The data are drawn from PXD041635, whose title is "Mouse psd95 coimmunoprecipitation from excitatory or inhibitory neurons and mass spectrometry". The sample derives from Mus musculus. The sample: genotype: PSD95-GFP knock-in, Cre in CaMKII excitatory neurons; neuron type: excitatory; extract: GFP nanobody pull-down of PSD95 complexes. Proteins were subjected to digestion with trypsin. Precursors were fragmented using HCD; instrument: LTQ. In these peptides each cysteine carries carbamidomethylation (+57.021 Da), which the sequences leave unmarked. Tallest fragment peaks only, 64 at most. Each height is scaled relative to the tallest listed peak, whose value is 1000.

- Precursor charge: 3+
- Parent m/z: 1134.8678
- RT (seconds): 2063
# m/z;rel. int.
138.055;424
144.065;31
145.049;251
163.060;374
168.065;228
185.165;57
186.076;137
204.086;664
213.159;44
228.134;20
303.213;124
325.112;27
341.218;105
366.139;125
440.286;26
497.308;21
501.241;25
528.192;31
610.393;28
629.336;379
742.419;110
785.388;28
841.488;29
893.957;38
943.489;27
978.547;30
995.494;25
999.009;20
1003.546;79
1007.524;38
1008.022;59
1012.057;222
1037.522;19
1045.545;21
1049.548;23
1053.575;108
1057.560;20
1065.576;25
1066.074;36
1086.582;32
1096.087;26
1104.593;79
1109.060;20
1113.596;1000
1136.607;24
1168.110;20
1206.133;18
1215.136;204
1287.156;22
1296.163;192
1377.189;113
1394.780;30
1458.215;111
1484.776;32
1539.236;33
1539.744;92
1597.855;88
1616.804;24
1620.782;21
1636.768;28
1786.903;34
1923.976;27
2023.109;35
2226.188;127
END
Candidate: LVQVGIYN(HexNAc2Hex6)GTHVIPNDRK with an M+1 precursor
Confidence: 90%
Modified residues: an N-glycan of composition HexNAc2Hex6 on N8
Molecular formula: C142H233N29O66
Matched intensity: 72%
Bonds covered: 11 of 17
Protein match: Glutamate receptor ionotropic, NMDA 1 (Grin1, P35438)
Position in protein: 361-378
Taxon: Mus musculus
Residues whose order the peaks leave open: L1-V2, Y7-N8, G9-T10, P14-D16, R17-K18
Explained peaks:
HexNAc fragment 138.055
HexNAc fragment 144.065
HexNAc-2H2O 168.065
a2 185.165
HexNAc-H2O 186.076
HexNAc 204.086
b2 213.159
int(VQ) 228.134
y2 303.213
b3 341.218
HexHexNAc 366.139
b4 440.286
b5 497.308
Hex2HexNAc 528.192
b6 610.393
y5 629.336
y6 742.419
y7 841.488
y8 978.547
Y0²⁺ 1012.057
Y1²⁺ 1113.596
y10 1136.607
Y2²⁺ 1215.136
Y3²⁺ 1296.163
Y4²⁺ 1377.189
b13 1394.780
Y5²⁺ 1458.215
Y0 2023.109
Y1 2226.188